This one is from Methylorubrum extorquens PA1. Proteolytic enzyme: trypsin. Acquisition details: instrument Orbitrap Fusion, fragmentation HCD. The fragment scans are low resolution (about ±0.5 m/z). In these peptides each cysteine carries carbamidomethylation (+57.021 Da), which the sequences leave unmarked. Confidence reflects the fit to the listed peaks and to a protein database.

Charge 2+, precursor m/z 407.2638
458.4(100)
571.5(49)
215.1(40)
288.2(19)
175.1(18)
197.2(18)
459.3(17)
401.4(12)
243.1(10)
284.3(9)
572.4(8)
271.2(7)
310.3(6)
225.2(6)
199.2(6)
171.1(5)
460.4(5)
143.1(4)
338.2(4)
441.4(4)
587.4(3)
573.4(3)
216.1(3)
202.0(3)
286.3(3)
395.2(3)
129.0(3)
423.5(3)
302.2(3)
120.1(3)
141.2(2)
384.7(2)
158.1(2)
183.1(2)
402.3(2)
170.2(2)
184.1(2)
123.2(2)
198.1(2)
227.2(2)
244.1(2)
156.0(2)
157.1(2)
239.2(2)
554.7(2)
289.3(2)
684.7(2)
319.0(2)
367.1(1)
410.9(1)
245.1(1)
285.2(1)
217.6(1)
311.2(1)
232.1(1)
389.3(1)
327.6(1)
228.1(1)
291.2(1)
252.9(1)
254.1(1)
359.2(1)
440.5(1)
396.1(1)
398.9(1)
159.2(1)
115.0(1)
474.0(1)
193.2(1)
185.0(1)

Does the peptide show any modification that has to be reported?
Nope.

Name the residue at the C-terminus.
R, that is, arginine.

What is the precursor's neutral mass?
Neutral mass = 2 × (m/z − 1.00728) = 812.513 Da.

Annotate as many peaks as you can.
175.1 is y1, 288.2 is y2, 401.4 is y3, 458.4 is y4, 571.5 is y5, 243.1 is b2, 158.1 is y1-NH3, 271.2 is y2-NH3, 441.4 is y4-NH3, 225.2 is b2-H2O, 338.2 is b3-H2O, 395.2 is b4-H2O, 215.1 is a2, 396.1 is b4-H2O iso1, 402.3 is y3 iso1, 459.3 is y4 iso1, 572.4 is y5 iso1

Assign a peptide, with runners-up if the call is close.
* ELIGLLR | very strong

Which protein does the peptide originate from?
Inositol-1-monophosphatase (KEC54_03320, A0AAX3WGP6), residues 254 to 260 (shared; other genes: 2).

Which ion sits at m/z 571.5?
What appears at m/z 571.5 is y5, namely the last 5 residues (IGLLR), charge 1+.

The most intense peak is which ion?
Assignment for m/z 458.4: y4, i.e. the last 4 residues (GLLR), charge 1+.